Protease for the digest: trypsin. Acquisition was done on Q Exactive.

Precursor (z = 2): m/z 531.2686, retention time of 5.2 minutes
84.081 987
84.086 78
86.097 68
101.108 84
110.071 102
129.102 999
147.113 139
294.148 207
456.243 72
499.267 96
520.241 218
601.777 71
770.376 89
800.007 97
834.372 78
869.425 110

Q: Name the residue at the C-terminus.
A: Residue: lysine (K).

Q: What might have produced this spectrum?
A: KVEANPEM[+15.9949]K [near certain]

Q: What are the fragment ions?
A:
imm. K-NH3 84.081
a1 101.108
y1-H2O 129.102
y1 147.113
y2 294.148
y4-CH4SO 456.243
prec-CH4SO++ 499.267
y4 520.241
y7 834.372

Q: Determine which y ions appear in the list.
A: y1, y2, y4 and y7.

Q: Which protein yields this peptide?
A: Dipeptidyl-peptidase (MXAN_3774, Q1D5W7), residues 355 to 363.

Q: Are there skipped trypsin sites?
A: Cleavage was missed after K1, for a total of 1.

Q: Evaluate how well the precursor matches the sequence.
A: Expected m/z 531.2684; deviation +0.3 ppm.